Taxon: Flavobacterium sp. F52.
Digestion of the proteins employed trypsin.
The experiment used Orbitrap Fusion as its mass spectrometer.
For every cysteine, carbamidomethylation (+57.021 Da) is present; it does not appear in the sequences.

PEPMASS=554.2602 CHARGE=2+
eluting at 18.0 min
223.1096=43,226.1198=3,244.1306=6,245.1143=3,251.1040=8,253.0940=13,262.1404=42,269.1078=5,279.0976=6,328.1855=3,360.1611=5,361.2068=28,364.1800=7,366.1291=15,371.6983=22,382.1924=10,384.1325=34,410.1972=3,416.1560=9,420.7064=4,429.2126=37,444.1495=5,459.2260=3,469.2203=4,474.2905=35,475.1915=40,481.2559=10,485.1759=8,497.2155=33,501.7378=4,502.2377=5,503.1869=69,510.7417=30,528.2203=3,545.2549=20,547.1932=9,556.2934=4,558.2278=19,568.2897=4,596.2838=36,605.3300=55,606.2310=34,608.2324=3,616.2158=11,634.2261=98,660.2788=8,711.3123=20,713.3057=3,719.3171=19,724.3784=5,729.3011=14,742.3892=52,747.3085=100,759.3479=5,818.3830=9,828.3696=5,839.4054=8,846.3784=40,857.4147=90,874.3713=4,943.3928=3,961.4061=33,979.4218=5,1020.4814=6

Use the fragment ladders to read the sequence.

From precursor m/z 554.2602 and charge 2+, the neutral mass comes to 1106.506 Da.

y series from the C-terminal end, starting value H2O + H+ (19.018):
y2 262.1404: +243.1226 = a gap, perhaps D + K, or R + S
y3 361.2068: +99.0664 = V
y4 474.2905: +113.0837 = L/I
y5 605.3300: +131.0395 = M
y6 742.3892: +137.0592 = H
y7 857.4147: +115.0255 = D
y8 1020.4814: +163.0667 = Y
From the last y ion up to MH+: 87.03 = S

b series read N-terminus first; origin at a proton (1.007):
b2 251.1040: +250.0967 = a gap, perhaps S + Y
b3 366.1291: +115.0251 = D
b4 503.1869: +137.0578 = H
b5 634.2261: +131.0392 = M
b6 747.3085: +113.0824 = L/I
b7 846.3784: +99.0699 = V
b8 961.4061: +115.0277 = D
Gap between the last b ion and the whole peptide (MH+, less water): 128.10 = K

Calculated mass 1106.507 Da; matched peptide SYDHMLVDK. These steps cannot tell L from I.

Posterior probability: 99%
Identified fragments:
223.1096 a2+
244.1306 y2-H2O+
245.1143 y2-NH3+
251.1040 b2+
253.0940 internal DH
262.1404 y2+
269.1078 internal HM
279.0976 internal YD
328.1855 internal LVD
361.2068 y3+
366.1291 b3+
371.6983 y6++
382.1924 internal HML
384.1325 internal DHM
416.1560 internal YDH
429.2126 y7++
459.2260 internal MLVD
474.2905 y4+
475.1915 a4+
481.2559 internal HMLV
485.1759 b4-H2O+
497.2155 internal DHML
501.7378 y8-H2O++
503.1869 b4+
510.7417 y8++
545.2549 precursor-H2O++
547.1932 internal YDHM
605.3300 y5+
606.2310 a5+
616.2158 b5-H2O+
634.2261 b5+
719.3171 a6+
724.3784 y6-H2O+
729.3011 b6-H2O+
742.3892 y6+
747.3085 b6+
818.3830 a7+
828.3696 b7-H2O+
839.4054 y7-H2O+
846.3784 b7+
857.4147 y7+
943.3928 b8-H2O+
961.4061 b8+
1020.4814 y8+